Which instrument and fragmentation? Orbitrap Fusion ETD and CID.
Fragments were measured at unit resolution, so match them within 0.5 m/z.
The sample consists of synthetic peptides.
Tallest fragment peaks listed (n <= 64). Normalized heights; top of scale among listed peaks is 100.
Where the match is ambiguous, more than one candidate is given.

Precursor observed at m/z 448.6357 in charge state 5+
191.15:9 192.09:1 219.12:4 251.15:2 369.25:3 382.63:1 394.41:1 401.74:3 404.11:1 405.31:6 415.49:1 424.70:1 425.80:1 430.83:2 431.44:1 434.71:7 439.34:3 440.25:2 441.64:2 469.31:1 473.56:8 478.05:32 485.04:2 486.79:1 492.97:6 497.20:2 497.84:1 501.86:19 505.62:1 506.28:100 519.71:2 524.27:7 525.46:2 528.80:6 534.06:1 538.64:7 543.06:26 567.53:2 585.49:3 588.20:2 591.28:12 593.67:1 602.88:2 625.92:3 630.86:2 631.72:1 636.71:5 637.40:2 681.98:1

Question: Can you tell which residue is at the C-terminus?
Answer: It is lysine (K).

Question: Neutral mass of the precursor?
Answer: Result 2238.142 Da; calc: (m/z − 1.00728) × 5.

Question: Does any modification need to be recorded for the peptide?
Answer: No, nothing to report.

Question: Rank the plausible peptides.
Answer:
* AFIHASHLQEHQRIHTGEK | 99%

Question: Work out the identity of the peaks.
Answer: 591.28 -> y15³⁺, 191.15 -> a2, 219.12 -> b2, 439.34 -> b8²⁺

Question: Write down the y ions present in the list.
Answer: y15.

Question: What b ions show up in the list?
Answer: b2 and b8.

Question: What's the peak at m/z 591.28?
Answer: The identity of the m/z 591.28 peak is y15³⁺: the last 15 residues (ASHLQEHQRIHTGEK), charge 3+.